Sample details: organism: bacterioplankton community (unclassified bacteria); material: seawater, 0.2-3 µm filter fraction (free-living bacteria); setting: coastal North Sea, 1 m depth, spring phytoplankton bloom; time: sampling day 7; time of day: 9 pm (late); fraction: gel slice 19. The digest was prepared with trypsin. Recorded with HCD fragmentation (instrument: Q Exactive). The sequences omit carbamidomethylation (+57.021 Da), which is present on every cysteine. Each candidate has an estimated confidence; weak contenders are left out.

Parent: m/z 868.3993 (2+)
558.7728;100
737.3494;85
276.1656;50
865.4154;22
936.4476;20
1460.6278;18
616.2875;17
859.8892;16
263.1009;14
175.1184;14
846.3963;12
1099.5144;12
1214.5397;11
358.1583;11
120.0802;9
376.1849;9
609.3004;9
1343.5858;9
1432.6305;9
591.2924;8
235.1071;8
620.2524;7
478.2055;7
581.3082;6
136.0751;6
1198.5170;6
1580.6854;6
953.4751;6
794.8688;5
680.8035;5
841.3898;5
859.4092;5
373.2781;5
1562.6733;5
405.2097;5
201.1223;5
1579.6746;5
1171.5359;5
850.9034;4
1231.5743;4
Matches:
1) FDLEDYAGTYRETR	near certain
Modified residues: none | Chemical formula: C76H110N20O27 | Theoretical neutral mass: 1734.7849 Da | Mass error: -0.5 ppm | Bonds covered: 9 of 13 | Precursor neutral mass: 1734.784 Da | Cleavage: one end was not made by the enzyme | Order not fixed by the main ion series: A7-R11
Labelled peaks:
m/z 120.08: imm. F
m/z 136.08: imm. Y
m/z 175.12: y1
m/z 235.11: a2
m/z 263.10: b2
m/z 276.17: y2
m/z 358.16: internal DLE
m/z 376.18: b3
m/z 405.21: y3
m/z 558.77: y9 2+
m/z 616.29: y10 2+
m/z 620.25: b5
m/z 680.80: y11 2+
m/z 737.35: y12 2+
m/z 794.87: y13 2+
m/z 859.89: precursor-NH3 2+
m/z 865.42: y7-NH3
m/z 936.45: y8-NH3
m/z 953.48: y8
m/z 1099.51: y9-NH3
m/z 1214.54: y10-NH3
m/z 1231.57: y10
m/z 1343.59: y11-NH3
m/z 1432.63: a12
m/z 1460.63: b12